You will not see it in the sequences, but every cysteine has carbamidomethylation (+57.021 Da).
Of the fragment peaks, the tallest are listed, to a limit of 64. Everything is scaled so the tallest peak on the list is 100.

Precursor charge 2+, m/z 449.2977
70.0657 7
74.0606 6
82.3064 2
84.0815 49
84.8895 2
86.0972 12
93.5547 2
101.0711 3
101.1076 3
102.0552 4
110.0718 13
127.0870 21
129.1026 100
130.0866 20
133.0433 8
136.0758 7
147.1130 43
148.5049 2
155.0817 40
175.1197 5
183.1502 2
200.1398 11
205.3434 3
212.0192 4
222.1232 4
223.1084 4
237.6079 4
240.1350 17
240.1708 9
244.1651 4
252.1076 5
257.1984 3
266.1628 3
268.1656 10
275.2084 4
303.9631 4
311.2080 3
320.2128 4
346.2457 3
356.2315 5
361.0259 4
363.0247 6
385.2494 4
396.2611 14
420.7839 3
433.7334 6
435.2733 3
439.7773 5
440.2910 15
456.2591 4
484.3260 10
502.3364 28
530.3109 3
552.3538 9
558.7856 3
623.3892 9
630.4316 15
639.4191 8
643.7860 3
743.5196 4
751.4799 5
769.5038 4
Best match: GPIKGVAKK, 99%
Intensity explained: 72%
Bond coverage: 7 of 8
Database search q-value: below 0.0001
Source protein: Titin (Ttn, A2ASS6)
Residues: 12860-12868
Organism: Mus musculus
Residues the ladder does not order: G5-V6
Assigned peaks:
  70.0657 P immonium
  84.0815 K-NH3 immonium
  86.0972 L/I immonium
  101.1076 K immonium
  127.0870 a2
  129.1026 y1-H2O
  130.0866 y1-NH3
  147.1130 y1
  155.0817 b2
  200.1398 AK internal
  240.1708 a3
  257.1984 y2-H2O
  268.1656 b3
  275.2084 y2
  346.2457 y3
  356.2315 KGVA internal
  396.2611 b4
  420.7839 y8 2+
  435.2733 b5-H2O
  440.2910 precursor-H2O 2+
  502.3364 y5
  552.3538 b6
  623.3892 b7
  630.4316 y6
  743.5196 y7
  751.4799 b8

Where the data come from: In terms of species, the sample is from Mus musculus. Cleaved with trypsin. The instrument in this experiment was Q Exactive HF; ions were fragmented by HCD.